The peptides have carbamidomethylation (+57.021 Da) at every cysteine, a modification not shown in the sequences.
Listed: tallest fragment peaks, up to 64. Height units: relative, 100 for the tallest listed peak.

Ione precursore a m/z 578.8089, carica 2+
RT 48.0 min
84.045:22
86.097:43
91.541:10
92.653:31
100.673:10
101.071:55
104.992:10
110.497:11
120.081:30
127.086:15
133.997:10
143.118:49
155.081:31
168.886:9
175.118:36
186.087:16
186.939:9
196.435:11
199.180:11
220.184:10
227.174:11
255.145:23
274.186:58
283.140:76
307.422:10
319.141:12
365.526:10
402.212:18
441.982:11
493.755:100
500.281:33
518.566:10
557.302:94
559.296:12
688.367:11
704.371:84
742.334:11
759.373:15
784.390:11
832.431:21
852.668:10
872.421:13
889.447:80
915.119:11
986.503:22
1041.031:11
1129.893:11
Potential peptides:
1. AVPGQFGPEVR | 0.99
Calculated mass: 1155.6037 Da
Intensity explained: 69%
Backbone bonds with an ion: 8 of 10
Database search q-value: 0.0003
Observed mass: 1155.603 Da
Order not shown by the fragments: A1-V2, P8-E9
Peak assignments: 84.045 is imm E-H2O, 101.071 is imm Q, 120.081 is imm F, 127.086 is internal-PG-CO, 143.118 is a2, 155.081 is internal-PG, 175.118 is y1, 186.087 is internal-GQ, 274.186 is y2, 283.140 is internal-PGQ, 493.755 is y9^2, 500.281 is y4, 557.302 is y5, 704.371 is y6, 832.431 is y7, 872.421 is y8-NH3, 889.447 is y8, 986.503 is y9

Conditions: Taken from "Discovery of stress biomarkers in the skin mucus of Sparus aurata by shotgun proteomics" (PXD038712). This one is from Sparus aurata. Experimental condition: material: skin mucus; treatment: hypoxia. The protease here was trypsin. Instrument used: Q Exactive.